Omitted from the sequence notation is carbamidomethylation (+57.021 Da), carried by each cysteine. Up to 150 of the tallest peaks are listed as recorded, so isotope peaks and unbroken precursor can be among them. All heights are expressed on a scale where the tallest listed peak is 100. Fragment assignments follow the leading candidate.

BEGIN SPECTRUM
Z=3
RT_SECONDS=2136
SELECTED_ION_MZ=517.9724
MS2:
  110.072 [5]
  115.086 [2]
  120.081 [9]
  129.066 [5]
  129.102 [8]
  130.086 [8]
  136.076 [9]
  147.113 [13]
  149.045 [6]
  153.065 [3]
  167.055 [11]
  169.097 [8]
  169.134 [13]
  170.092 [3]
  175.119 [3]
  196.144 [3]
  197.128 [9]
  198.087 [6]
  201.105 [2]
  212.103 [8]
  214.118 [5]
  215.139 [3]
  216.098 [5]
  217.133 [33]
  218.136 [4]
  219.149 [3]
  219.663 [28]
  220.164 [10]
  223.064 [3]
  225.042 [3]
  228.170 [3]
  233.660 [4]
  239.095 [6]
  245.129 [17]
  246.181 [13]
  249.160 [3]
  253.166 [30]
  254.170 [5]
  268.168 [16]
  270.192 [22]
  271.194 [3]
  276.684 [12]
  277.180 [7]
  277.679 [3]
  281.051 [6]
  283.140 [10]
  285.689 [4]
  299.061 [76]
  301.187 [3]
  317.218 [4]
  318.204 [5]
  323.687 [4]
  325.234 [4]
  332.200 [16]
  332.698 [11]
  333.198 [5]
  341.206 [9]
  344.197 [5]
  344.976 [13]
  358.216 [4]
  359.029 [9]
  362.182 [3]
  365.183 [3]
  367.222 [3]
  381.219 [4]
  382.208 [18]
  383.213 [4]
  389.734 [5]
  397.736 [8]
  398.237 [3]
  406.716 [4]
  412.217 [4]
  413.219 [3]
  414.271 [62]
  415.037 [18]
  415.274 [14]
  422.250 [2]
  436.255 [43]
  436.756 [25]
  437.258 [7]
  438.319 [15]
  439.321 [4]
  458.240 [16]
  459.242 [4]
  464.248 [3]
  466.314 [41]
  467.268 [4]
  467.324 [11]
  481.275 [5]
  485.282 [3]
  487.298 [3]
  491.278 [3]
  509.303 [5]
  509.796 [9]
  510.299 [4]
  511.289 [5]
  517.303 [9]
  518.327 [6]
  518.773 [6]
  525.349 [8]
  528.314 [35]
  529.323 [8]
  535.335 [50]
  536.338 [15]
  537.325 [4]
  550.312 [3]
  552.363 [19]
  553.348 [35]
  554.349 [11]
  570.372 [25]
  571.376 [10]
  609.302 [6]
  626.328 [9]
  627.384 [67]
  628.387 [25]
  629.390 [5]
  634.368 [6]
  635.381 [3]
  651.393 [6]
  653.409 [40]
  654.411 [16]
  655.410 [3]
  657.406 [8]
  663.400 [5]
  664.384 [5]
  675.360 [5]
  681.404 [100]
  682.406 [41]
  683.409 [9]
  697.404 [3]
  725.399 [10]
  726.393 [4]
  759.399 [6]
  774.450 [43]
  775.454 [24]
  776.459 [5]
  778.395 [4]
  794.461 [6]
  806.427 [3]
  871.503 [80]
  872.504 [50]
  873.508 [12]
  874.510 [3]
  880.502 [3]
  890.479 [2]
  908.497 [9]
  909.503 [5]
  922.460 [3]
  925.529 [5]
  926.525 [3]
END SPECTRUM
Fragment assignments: 120.08: imm F | 129.10: y1-18 | 130.09: y1-17 | 147.11: y1 | 169.10: PA internal | 169.13: PV-28 internal | 175.12: b3-18^2 | 197.13: PV internal | 198.09: SQ-18 internal | 212.10: NP internal | 214.12: VN internal | 216.10: SQ internal | 217.13: PF-28 internal | 218.14: PF-28 internal isotope | 228.17: y2-18 | 233.66: b4^2 | 245.13: PF internal | 246.18: y2 | 253.17: b2-17 | 254.17: b2-17 isotope | 268.17: b5-18^2 | 270.19: b2 | 271.19: b2 isotope | 277.18: b5^2 | 277.68: b5^2 isotope | 283.14: NPA internal | 317.22: y3 | 332.20: b6-18^2 | 341.21: b6^2 | 344.20: PFV internal | 381.22: b7-17^2 | 382.21: VNPA internal | 383.21: VNPA internal isotope | 389.73: b7^2 | 412.22: PVSQ internal | 414.27: y4 | 415.27: y4 isotope | 436.26: y8^2 | 436.76: y8^2 isotope | 437.26: y8^2 2nd isotope | 438.32: a4 | 439.32: a4 isotope | 458.24: PFVN internal | 459.24: PFVN internal isotope | 466.31: b4 | 511.29: y5-17 | 525.35: a5 | 528.31: y5 | 535.34: b5-18 | 536.34: b5-18 isotope | 553.35: b5 | 554.35: b5 isotope | 626.33: PFVNPA internal | 627.38: y6 | 628.39: y6 isotope | 629.39: y6 2nd isotope | 653.41: a6 | 654.41: a6 isotope | 655.41: a6 2nd isotope | 663.40: b6-18 | 664.38: b6-17 | 681.40: b6 | 682.41: b6 isotope | 683.41: b6 2nd isotope | 774.45: y7 | 775.45: y7 isotope | 776.46: y7 2nd isotope | 871.50: y8 | 872.50: y8 isotope | 873.51: y8 2nd isotope | 874.51: y8 3rd isotope | 908.50: b8-17 | 909.50: b8-17 isotope | 925.53: b8 | 926.53: b8 isotope
First choice: IRPVSQPFVNPAVK (0.99)
PTMs: none; Calculated monoisotopic mass: 1550.8933 Da; Share of listed intensity explained: 71%; Protein match: Uncharacterized protein C1orf87 (C1orf87, Q8N0U7); Position in protein: 452-465; Order not shown by the fragments: I1-R2, P3-V4

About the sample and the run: The analysed material came from Homo sapiens. The enzyme used for digestion was trypsin. Method used for fragmentation: HCD.